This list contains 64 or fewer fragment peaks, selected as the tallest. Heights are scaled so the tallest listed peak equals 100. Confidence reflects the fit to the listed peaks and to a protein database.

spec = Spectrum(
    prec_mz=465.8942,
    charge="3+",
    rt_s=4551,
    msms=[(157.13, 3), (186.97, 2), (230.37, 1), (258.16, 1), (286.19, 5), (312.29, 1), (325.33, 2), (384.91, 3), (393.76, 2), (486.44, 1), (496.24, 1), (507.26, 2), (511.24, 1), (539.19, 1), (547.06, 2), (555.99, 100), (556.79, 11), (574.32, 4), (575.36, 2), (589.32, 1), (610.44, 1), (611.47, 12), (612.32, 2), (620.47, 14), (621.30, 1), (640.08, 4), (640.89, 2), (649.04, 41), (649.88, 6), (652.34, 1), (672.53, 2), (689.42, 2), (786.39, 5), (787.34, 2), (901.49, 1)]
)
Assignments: 574.32: y4, 786.39: y6 +PD, 393.76: y6²⁺, 555.99: y9²⁺ +PLN, 620.47: y10²⁺ +E, 649.04: y11²⁺ +G, 286.19: b3 +VGE, 384.91: y6-H2O²⁺, 640.08: y11-H2O²⁺, 611.47: b11²⁺ or y10-H2O²⁺, 575.36: y4 M+1, 787.34: y6 M+1
Match: VGEPLNPDDFHR (99%)
Error: +2.1 ppm; Bond coverage: 5 of 11; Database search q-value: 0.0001; Protein match: Uncharacterized protein (B9G79_06935, A0A1Z3ND89); Observed mass: 1394.661 Da

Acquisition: Sample details: organism: Bdellovibrio bacteriovorus; material: cells; extract: sucrose gradient top fraction (soluble cytosolic proteins); method: LTQ Orbitrap Velos, CID, 120 min stepped gradient. The digesting enzyme was trypsin. MS/MS fragmentation: CID. Expect fragment mass errors of up to 0.5 m/z.